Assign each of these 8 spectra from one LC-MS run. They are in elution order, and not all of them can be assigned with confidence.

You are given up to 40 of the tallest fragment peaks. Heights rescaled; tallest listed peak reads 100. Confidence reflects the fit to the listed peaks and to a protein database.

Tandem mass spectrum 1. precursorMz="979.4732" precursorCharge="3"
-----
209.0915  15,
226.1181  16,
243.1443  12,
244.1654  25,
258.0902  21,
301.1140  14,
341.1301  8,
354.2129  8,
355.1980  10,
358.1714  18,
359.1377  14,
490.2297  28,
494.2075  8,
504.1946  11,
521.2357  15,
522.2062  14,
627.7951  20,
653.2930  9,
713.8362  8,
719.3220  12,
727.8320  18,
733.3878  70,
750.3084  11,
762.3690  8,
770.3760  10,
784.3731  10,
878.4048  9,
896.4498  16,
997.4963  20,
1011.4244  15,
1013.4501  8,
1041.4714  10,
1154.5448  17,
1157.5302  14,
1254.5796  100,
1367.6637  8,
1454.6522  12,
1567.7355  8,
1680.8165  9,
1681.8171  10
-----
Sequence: NKDYGGDKYINGEIIPC[Carbamidomethyl]TYPTYQPK picked at isotope +2
Probability correct: 99%
Molecular formula: C132H196N32O42S
Identified fragments:
y2 244.1654
y6 733.3878
y7 896.4498
y8 997.4963
y9 1157.5302
y10 1254.5796
y10^2 627.7951
y11 1367.6637
b2 243.1443
b3 358.1714
b4 521.2357
b7 750.3084
b8 878.4048
b9 1041.4714
b10 1154.5448
b13 1454.6522
b13^2 727.8320
b14 1567.7355
b14^2 784.3731
b15 1680.8165
y3-18 354.2129
y3-17 355.1980
b2-17 226.1181
b13-17^2 719.3220
int(PC[Carbamidomethyl]) 258.0902
int(NGE) 301.1140
int(PC[Carbamidomethyl]T-18) 341.1301
int(PC[Carbamidomethyl]T) 359.1377
int(PTYQ) 490.2297
b15 M+1 1681.8171

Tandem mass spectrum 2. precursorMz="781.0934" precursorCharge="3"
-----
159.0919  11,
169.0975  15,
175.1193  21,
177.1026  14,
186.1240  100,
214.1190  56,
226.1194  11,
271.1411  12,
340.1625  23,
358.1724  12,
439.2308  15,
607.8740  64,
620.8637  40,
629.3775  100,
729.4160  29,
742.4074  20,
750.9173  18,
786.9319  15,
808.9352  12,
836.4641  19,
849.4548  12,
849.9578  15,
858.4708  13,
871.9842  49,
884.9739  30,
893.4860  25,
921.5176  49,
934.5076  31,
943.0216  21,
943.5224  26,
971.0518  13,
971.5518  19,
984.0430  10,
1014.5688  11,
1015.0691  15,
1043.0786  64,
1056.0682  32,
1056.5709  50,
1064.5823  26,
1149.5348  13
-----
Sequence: no reliable match

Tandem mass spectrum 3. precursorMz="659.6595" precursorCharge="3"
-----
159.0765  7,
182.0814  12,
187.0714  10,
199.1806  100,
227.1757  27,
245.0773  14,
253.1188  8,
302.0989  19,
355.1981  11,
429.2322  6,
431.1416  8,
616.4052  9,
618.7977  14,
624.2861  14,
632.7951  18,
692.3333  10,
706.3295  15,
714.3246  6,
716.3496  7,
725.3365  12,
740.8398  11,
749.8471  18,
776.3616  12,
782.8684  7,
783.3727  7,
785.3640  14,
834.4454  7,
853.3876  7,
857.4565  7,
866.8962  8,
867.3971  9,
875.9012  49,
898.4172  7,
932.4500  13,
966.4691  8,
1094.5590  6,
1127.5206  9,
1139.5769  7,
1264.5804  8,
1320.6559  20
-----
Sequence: LLGEDEPEKLQTHFSAY
Probability correct: 99%
Molecular formula: C89H133N21O30
Termini: one end was not made by the enzyme
Identified fragments:
y1 182.0814
y2 253.1188
y5 624.2861
y7 853.3876
y8 966.4691
y9 1094.5590
y11 1320.6559
y13^2 782.8684
y15^2 875.9012
y16^2 932.4500
b2 227.1757
y12-18^2 716.3496
y15-18^2 866.8962
y15-17^2 867.3971
a2 199.1806
int(SA) 159.0765
int(GE) 187.0714
int(ED) 245.0773
int(GED) 302.0989
int(PEK) 355.1981
int(GEDE) 431.1416
y13^2 M+1 783.3727

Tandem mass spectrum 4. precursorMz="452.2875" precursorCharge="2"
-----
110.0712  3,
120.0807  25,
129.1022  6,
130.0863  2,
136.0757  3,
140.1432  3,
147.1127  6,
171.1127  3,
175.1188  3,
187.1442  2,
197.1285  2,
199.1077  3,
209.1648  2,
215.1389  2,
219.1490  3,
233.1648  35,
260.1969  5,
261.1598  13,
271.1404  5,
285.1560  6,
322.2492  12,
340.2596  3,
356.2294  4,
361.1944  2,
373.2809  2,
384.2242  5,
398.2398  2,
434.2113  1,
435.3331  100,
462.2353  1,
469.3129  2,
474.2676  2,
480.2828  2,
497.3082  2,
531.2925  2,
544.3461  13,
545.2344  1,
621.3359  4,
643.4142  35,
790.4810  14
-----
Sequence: LFVGNLLK
Probability correct: 99%
Molecular formula: C44H74N10O10
Termini: one end was not made by the enzyme
Identified fragments:
y1 147.1127
y2 260.1969
y3 373.2809
y5 544.3461
y6 643.4142
y7 790.4810
b2 261.1598
b5 531.2925
y1-18 129.1022
y1-17 130.0863
y4-18 469.3129
a2 233.1648
int(VGN) 271.1404
int(GNL) 285.1560
int(VGNL) 384.2242
int(GNLL) 398.2398
Imm-F 120.0807

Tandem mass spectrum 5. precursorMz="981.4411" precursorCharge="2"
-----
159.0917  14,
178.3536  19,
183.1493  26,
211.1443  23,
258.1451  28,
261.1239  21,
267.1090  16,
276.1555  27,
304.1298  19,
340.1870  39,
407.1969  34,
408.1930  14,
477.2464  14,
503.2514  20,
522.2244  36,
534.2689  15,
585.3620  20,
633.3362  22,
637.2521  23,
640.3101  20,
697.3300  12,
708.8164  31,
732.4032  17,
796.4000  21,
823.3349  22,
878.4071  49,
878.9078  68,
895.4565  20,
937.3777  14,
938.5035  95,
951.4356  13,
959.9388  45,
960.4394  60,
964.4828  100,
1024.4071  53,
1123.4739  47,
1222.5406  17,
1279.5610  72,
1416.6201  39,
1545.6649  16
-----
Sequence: [Carbamyl]-YPIEHGVVSNWDDMEK
Probability correct: 85%
Alternative assignments: anything else, probability 15%
Molecular formula: C86H124N22O29S
Identified fragments:
y2 276.1555
y3 407.1969
y4 522.2244
y5 637.2521
y6 823.3349
y7 937.3777
y8 1024.4071
y9 1123.4739
y10 1222.5406
y11 1279.5610
y12 1416.6201
y12^2 708.8164
y13 1545.6649
y15^2 878.4071
b2 304.1298
y2-18 258.1451
int(PI-28) 183.1493
int(PI) 211.1443
int(EH) 267.1090
int(PIE) 340.1870
int(PIEH) 477.2464
int(PIEHG) 534.2689
int(PIEHGV) 633.3362
Imm-W 159.0917
y15^2 M+1 878.9078

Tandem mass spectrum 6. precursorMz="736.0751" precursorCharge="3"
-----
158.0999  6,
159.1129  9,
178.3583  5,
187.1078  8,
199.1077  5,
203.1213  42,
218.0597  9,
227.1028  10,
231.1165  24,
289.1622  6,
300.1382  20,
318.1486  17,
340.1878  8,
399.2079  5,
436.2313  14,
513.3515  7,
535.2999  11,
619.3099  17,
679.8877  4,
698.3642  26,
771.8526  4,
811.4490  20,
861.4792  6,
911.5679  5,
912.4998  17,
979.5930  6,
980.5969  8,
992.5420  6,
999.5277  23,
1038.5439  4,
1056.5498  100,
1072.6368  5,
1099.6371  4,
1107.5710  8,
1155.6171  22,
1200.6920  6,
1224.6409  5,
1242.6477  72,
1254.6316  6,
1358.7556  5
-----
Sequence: GGGSLLTYVSATSTGEVLPIKR
Probability correct: 90%
Molecular formula: C97H164N26O32
Termini: one end was not made by the enzyme
Identified fragments:
y4 513.3515
y8 911.5679
y10 1099.6371
y11 1200.6920
y13 1358.7556
y13^2 679.8877
y16^2 861.4792
b12 1107.5710

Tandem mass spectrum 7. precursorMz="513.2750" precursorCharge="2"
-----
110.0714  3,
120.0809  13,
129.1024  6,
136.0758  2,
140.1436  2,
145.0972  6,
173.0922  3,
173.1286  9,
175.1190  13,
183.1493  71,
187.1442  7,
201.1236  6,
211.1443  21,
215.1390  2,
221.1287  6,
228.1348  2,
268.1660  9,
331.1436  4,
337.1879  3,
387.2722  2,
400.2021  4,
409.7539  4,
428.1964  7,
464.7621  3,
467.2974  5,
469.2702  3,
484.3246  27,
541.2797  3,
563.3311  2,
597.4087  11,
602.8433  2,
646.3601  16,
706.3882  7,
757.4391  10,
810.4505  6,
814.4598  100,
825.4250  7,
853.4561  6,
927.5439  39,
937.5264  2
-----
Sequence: TAFGFDLVR
Probability correct: 60%
Alternative assignments: anything else, probability 40%
Identified fragments:
y1 175.1190
y3 387.2722
y6 706.3882
y7 853.4561
b2 173.0922
a2 145.0972
Imm-F 120.0809

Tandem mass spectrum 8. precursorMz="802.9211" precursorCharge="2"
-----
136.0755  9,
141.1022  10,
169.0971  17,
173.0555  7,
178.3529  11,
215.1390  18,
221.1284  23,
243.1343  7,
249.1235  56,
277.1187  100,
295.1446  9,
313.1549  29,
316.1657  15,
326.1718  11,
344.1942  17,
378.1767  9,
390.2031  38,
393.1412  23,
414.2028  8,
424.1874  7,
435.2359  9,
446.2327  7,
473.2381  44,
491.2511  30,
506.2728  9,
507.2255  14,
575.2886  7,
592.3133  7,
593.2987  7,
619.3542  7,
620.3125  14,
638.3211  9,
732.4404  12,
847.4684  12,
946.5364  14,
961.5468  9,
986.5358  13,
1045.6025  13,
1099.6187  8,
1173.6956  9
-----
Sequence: [Carbamyl]-EYGLIDGVIMNPLK
Probability correct: 40%
Alternative assignments: anything else, probability 60%
Identified fragments:
y9 986.5358
y10 1099.6187
b1 173.0555
b3 393.1412
Imm-Y 136.0755

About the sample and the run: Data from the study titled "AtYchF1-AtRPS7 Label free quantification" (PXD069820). The sample comes from Arabidopsis thaliana. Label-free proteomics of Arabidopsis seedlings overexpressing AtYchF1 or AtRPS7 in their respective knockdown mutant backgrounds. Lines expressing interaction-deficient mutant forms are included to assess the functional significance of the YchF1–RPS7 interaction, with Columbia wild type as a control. Digestion was done with trypsin. MS instrument: Orbitrap Fusion Lumos | fragmentation: HCD.